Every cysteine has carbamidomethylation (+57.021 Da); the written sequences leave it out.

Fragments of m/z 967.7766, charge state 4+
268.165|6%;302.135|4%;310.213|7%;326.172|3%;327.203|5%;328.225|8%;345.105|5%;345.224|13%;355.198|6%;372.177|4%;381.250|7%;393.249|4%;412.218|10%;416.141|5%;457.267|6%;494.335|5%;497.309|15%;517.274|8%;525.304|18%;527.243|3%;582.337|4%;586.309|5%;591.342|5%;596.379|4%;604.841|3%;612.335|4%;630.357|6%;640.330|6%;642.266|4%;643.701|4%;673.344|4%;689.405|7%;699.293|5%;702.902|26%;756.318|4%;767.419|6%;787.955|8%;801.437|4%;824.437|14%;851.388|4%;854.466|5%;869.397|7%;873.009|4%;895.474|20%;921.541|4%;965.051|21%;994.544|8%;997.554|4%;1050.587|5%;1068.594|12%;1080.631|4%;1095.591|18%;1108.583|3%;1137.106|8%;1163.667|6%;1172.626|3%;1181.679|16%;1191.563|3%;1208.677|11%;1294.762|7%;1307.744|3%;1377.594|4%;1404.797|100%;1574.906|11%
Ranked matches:
#1 TILEESKPVALLTEAGGDDPSGLGIPVITVAGHLGDAVR - almost certain
Chemical formula: C170H283N45O57 | Precursor mass error: +3.7 ppm | Intensity explained: 83% | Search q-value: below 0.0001 | Order not shown by the fragments: T1-L3, P8-V9, T13-E14, G17-D19, P20-S21, G22-L23, G24-I25, G35-D36, A37-R39
Fragment ions:
268.165|6% = int PVA;302.135|4% = int TEA;310.213|7% = b_3-H2O;326.172|3% = n/a;327.203|5% = n/a;328.225|8% = b_3;345.105|5% = int GGDD;345.224|13% = y_3;355.198|6% = int PSGL;372.177|4% = int LEE;381.250|7% = int PVAL;393.249|4% = n/a;412.218|10% = int PSGLG;416.141|5% = n/a;457.267|6% = b_4;494.335|5% = int PVALL;497.309|15% = n/a;517.274|8% = y_5;525.304|18% = int PSGLGI;527.243|3% = n/a;582.337|4% = y_18^3+;586.309|5% = b_5;591.342|5% = b_11^2+;596.379|4% = n/a;604.841|3% = y_12^2+;612.335|4% = n/a;630.357|6% = y_6;640.330|6% = n/a;642.266|4% = n/a;643.701|4% = y_20^3+;673.344|4% = b_6;689.405|7% = b_13-H2O^2+;699.293|5% = n/a;702.902|26% = y_14^2+;756.318|4% = n/a;767.419|6% = y_7;787.955|8% = y_16^2+;801.437|4% = b_7;824.437|14% = y_8;851.388|4% = n/a;854.466|5% = n/a;869.397|7% = n/a;873.009|4% = y_18^2+;895.474|20% = y_9;921.541|4% = n/a;965.051|21% = y_20^2+;994.544|8% = y_10;997.554|4% = b_9;1050.587|5% = b_10-H2O;1068.594|12% = b_10;1080.631|4% = n/a;1095.591|18% = y_11;1108.583|3% = y_23^2+;1137.106|8% = y_24^2+;1163.667|6% = b_11-H2O;1172.626|3% = y_25^2+;1181.679|16% = b_11;1191.563|3% = n/a;1208.677|11% = y_12;1294.762|7% = b_12;1307.744|3% = y_13;1377.594|4% = n/a;1404.797|100% = y_14;1574.906|11% = y_16

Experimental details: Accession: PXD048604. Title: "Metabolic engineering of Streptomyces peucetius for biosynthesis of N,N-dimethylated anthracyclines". Origin (species): Streptomyces peucetius subsp. caesius. Protease: trypsin. Which instrument and fragmentation? Q Exactive HF and HCD.